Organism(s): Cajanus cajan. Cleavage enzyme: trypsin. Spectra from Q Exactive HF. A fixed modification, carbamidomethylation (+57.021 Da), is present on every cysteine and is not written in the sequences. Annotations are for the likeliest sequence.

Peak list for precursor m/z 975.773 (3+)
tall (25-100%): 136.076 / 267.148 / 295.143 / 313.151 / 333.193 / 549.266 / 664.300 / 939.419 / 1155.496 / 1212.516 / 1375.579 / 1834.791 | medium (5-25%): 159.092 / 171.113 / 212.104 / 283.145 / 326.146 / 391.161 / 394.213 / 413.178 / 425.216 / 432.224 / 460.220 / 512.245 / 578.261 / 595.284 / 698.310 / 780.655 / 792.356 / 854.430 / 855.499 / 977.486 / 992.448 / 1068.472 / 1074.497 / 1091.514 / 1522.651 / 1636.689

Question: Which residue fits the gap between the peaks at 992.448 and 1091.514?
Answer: Gap: 99.066 | Match: valine (V) | Residue mass: 99.068

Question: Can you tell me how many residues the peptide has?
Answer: 25 amino acid residues.

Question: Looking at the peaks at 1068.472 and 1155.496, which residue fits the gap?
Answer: The difference is 87.024, which corresponds to serine (S), residue mass 87.032.

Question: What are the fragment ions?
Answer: 333.193 is y2 +WK, 549.266 is y4 +SE, 664.300 is y5 +D, 792.356 is y6 +Q, 939.419 is y7 +F, 1068.472 is y8 +E, 1155.496 is y9 +S, 1212.516 is y10 +G, 1375.579 is y11 +Y, 1522.651 is y12 +F, 1636.689 is y13 +N, 1834.791 is y15 +PT, 295.143 is b2 +FF, 394.213 is b3 +V, 992.448 is b9, 1091.514 is b10 +V, 1074.497 is b10-NH3, 267.148 is a2, 171.113 is internal VA, 212.104 is internal PN, 313.151 is internal PTN, 326.146 is internal PNN, 391.161 is internal FQD, 413.178 is internal SPNN, 425.216 is internal PNNV, 460.220 is internal PTNF, 136.076 is Imm-Y, 159.092 is Imm-W

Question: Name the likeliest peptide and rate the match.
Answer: FFVADSPNNVPTNFYGSEFQDSEWK, high, 99%

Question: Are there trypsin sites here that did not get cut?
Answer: No, none.

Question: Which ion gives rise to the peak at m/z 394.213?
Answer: Peak m/z 394.213 -> b3: the first 3 residues (FFV), charge 1+.

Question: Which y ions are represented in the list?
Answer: y2, y4, y5, y6, y7, y8, y9, y10, y11, y12, y13 and y15.

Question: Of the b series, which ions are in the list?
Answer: b2, b3, b9 and b10.